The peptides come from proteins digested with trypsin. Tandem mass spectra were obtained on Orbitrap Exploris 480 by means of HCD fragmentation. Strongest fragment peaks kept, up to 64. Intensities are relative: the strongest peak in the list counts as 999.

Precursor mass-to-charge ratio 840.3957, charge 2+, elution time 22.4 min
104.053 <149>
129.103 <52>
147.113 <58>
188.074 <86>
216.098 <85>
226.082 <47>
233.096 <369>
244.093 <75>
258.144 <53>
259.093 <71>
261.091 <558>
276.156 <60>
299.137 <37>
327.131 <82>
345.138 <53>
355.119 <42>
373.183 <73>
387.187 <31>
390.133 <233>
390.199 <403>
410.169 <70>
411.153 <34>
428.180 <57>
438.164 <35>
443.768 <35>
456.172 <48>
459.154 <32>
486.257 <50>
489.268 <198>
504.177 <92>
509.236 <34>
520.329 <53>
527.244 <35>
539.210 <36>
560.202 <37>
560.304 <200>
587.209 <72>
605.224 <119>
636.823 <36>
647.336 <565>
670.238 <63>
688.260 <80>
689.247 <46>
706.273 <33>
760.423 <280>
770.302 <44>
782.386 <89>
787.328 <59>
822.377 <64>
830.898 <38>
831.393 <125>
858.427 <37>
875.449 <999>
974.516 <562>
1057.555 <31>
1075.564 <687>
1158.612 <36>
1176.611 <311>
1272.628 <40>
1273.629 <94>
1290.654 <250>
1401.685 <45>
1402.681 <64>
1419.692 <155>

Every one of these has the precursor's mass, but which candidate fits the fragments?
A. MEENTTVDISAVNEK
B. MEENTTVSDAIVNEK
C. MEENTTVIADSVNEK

A
b and y ions that find a matching peak: 18 for A, 15 for B and 15 for C.

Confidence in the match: firm
Fragment assignments: 104.053 -> imm. M, 129.103 -> y1-H2O, 147.113 -> y1, 216.098 -> int(NT), 226.082 -> int(EN-H2O), 233.096 -> a2, 244.093 -> int(EN), 258.144 -> y2-H2O, 259.093 -> int(EE), 261.091 -> b2, 276.156 -> y2, 327.131 -> int(ENT-H2O), 345.138 -> int(ENT), 387.187 -> int(DISA), 390.133 -> b3, 390.199 -> y3, 489.268 -> y4, 504.177 -> b4, 560.304 -> y5, 587.209 -> b5-H2O, 605.224 -> b5, 636.823 -> y12-H2O++, 647.336 -> y6, 688.260 -> b6-H2O, 689.247 -> b6-NH3, 706.273 -> b6, 760.423 -> y7, 787.328 -> b7-H2O, 831.393 -> prec-H2O++, 858.427 -> y8-NH3, 875.449 -> y8, 974.516 -> y9, 1057.555 -> y10-H2O, 1075.564 -> y10, 1176.611 -> y11, 1273.629 -> y12-NH3, 1290.654 -> y12, 1401.685 -> y13-H2O, 1402.681 -> y13-NH3, 1419.692 -> y13